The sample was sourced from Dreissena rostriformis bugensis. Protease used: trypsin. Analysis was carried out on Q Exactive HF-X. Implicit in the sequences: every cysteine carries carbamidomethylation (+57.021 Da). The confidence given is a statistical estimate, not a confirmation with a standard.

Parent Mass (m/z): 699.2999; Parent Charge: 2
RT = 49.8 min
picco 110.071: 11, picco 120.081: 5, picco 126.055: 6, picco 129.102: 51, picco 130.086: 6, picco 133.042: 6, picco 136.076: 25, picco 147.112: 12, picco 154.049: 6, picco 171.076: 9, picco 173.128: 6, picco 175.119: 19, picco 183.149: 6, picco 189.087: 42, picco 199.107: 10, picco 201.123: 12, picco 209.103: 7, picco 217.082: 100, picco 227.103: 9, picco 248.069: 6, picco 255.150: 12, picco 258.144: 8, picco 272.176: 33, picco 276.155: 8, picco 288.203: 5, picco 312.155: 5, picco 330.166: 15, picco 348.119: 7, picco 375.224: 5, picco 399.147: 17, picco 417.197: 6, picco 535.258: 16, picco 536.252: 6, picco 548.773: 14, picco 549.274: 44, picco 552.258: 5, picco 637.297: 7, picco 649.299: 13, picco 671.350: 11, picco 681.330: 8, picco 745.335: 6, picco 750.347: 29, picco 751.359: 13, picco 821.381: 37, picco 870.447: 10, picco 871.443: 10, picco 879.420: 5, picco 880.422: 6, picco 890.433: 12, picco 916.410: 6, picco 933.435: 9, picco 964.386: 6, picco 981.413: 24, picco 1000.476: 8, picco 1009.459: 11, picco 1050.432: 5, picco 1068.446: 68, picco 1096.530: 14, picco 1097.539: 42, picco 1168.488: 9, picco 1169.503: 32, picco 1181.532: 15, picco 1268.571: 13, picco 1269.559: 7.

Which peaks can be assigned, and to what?
y1 +K: 147.112
y2 +E: 276.155
y3 +V: 375.224
y4 +C: 535.258
y5 +N: 649.299
y6 +T: 750.347
y7 +A: 821.381
y8 +C: 981.413
y9 +S: 1068.446
y10 +I: 1181.532
b2 +SE: 217.082
b3 +I: 330.166
b4 +S: 417.197
y1-H2O: 129.102
y1-NH3: 130.086
y2-H2O: 258.144
y8-NH3: 964.386
y9-H2O: 1050.432
b3-H2O: 312.155
a2: 189.087
internal IS-CO: 173.128
internal IS: 201.123
internal SC: 248.069
C(cam) immonium: 133.042

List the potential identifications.
SEISCATNCVEK
Confidence in the match: good, 90%

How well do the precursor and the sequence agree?
The m/z calculates to 699.3054, so the error is -7.9 ppm.

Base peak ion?
mz=217.082; ion=b2; description=the first 2 residues (SE), charge 1+